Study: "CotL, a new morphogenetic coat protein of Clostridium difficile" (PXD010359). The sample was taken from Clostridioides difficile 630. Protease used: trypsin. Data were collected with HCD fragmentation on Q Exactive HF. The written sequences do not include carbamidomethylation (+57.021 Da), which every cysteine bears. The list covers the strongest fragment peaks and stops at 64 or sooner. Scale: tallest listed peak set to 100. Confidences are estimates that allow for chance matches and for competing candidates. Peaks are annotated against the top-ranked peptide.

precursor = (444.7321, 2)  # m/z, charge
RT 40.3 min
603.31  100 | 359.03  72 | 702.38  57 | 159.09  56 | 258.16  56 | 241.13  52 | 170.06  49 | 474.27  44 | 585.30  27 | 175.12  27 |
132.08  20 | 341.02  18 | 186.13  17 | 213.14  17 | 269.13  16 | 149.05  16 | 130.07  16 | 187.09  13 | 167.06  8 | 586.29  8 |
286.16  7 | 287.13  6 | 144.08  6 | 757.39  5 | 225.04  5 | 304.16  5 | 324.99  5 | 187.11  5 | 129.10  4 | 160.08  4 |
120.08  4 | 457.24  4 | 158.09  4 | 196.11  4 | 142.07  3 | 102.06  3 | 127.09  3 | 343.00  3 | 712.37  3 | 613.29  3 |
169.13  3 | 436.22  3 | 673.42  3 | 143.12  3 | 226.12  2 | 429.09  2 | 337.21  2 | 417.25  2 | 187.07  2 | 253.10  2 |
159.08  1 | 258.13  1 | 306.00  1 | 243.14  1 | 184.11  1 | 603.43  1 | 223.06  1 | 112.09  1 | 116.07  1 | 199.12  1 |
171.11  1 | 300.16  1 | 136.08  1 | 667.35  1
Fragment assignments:
  102.06 imm. E
  112.09 imm. R-17
  143.12 int GL-28
  158.09 y1-17
  159.08 int EG-28
  159.09 imm. W
  171.11 int GL
  175.12 y1
  187.07 int EG
  243.14 int LE
  258.16 a2
  286.16 b2
  287.13 y2-17
  300.16 int EGL
  304.16 y2
  417.25 y3
  436.22 p-17^2
  457.24 y4-17
  474.27 y4
  585.30 b5
  603.31 y5
  702.38 y6
Best candidate: WVEGLER
ID confidence: near certain
Mods: none | Molecular formula: C40H61N11O12 | Error: -0.5 ppm | Bonds covered: 6 of 6 | Precursor neutral mass: 887.450 Da